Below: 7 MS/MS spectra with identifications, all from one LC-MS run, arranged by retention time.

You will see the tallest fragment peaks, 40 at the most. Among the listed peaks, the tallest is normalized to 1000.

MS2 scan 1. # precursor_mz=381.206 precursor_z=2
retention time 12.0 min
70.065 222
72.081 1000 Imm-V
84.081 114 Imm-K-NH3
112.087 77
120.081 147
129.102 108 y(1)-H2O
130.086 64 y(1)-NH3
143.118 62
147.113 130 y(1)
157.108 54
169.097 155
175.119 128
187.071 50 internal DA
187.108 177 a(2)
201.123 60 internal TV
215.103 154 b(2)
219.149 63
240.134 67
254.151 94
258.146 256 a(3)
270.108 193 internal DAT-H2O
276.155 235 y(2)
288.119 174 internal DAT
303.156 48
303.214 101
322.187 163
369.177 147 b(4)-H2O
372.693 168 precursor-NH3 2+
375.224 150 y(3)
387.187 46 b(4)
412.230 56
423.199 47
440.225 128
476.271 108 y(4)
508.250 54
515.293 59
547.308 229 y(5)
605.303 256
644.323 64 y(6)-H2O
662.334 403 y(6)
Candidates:
1) VDATVEK: 99%
Calculated mass: 760.3967 Da; Order taken from the database: none

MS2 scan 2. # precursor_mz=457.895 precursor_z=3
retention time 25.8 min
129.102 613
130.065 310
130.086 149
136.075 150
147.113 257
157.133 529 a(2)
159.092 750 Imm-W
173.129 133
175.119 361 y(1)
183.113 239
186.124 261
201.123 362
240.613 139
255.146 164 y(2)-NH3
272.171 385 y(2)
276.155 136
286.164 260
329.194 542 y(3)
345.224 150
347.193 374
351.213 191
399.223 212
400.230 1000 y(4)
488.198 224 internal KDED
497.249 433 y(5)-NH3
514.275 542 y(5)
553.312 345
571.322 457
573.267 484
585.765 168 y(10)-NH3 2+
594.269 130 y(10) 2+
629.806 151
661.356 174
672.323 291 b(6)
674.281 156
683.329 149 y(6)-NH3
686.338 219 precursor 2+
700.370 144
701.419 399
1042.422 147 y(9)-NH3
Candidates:
1) AIKDEDWNAGPR: 99%
Calculated mass: 1370.6579 Da; Order taken from the database: A1-I2, K3-D6

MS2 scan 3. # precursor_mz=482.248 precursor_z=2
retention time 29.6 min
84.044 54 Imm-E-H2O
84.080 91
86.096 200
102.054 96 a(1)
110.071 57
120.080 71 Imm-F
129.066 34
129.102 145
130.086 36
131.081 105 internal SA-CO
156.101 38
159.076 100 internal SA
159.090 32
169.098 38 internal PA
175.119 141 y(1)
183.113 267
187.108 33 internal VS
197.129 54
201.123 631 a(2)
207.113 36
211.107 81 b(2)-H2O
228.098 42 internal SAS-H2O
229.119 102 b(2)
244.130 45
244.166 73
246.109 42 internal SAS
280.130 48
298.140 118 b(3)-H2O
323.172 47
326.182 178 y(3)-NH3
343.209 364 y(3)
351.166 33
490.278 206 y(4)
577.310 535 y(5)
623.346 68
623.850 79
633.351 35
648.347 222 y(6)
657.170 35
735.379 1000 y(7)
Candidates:
1) EVSASFPAR: 99%
Calculated mass: 962.4821 Da; Order taken from the database: E1-V2, P7-A8

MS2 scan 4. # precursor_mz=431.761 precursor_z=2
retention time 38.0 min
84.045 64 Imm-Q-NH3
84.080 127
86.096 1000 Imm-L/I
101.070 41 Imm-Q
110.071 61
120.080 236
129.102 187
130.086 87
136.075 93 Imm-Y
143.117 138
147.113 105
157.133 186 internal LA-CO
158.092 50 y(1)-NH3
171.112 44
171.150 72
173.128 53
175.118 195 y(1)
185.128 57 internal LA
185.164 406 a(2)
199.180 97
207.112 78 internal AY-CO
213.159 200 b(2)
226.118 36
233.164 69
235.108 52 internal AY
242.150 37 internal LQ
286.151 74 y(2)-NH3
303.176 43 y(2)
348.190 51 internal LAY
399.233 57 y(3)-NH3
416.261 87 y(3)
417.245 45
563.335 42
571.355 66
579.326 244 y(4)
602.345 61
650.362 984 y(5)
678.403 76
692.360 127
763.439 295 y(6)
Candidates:
1) VLAYLQR: 99%
Calculated mass: 861.5072 Da; Order taken from the database: none

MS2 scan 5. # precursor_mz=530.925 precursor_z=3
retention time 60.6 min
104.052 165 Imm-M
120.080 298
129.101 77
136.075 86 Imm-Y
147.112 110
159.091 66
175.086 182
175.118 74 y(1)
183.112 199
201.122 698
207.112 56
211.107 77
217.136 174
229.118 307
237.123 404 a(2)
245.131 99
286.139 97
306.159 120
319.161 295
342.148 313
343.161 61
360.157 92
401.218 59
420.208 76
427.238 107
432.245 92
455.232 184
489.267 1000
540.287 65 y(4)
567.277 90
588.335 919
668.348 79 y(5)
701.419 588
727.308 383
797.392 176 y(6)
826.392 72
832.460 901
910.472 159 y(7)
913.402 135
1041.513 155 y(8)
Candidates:
1) TYADVMLEQHLDR: 90%
Calculated mass: 1589.7508 Da; Order taken from the database: T1-V5, H10-D12

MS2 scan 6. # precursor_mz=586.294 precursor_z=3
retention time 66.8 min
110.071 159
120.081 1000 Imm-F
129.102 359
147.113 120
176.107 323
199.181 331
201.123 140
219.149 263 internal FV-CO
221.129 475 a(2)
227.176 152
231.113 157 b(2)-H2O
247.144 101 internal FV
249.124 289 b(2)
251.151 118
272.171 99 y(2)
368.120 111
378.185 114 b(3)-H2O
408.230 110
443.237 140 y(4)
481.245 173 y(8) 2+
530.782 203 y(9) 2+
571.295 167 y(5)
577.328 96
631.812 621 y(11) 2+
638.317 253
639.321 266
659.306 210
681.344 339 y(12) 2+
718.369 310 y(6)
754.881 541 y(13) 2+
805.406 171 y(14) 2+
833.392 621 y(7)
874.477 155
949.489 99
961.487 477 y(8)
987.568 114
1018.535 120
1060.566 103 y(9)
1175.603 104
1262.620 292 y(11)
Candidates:
1) FTFVSDVKDFQGNPR: 99%
Calculated mass: 1755.8580 Da; Order taken from the database: S5-D6, G12-N13, P14-R15

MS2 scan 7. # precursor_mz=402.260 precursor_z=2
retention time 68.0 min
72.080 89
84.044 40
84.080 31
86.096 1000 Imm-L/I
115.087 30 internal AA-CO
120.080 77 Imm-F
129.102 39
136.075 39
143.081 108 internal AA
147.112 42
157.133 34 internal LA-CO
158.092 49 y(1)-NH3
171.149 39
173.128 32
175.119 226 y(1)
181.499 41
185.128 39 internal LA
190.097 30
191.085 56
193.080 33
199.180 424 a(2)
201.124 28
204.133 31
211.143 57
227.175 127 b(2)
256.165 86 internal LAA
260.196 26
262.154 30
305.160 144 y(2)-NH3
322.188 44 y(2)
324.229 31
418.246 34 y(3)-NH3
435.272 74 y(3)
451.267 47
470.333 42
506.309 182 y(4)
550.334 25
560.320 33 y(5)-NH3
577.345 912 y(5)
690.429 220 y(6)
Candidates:
1) LLAAIFR: 99%
Calculated mass: 802.5065 Da; Order taken from the database: none

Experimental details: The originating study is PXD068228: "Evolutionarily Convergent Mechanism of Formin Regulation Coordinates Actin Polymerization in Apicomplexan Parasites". Derived from Toxoplasma gondii ME49. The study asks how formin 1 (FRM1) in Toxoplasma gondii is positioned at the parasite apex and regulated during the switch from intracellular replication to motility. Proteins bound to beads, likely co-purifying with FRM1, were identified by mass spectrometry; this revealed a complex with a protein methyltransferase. Digestion protease: trypsin. Instrument used: Orbitrap Eclipse.